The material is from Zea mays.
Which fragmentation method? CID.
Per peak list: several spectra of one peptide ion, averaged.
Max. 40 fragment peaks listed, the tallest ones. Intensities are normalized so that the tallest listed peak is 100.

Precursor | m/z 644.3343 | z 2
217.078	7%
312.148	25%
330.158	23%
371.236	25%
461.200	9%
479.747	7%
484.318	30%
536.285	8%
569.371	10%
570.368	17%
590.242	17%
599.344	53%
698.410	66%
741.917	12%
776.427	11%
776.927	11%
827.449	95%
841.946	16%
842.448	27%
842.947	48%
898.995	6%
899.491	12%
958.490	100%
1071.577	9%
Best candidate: DTIMEVDLPVR 99%
Modified residues: none | Molecular formula: C55H94N14O19S | Calculated mass: 1286.6540 Da | Share of listed intensity explained: 73% | Residues whose order the peaks leave open: D1-T2, P9-R11
What each peak is: y8 (958.490), y7 (827.449), y6 (698.410), y5 (599.344), y4 (484.318), y3 (371.236), b3-H2O (312.148), b3 (330.158), b5 (590.242), b4 (461.200), y9 (1071.577), y9 2+ (536.285), y8 2+ (479.747), b2 (217.078)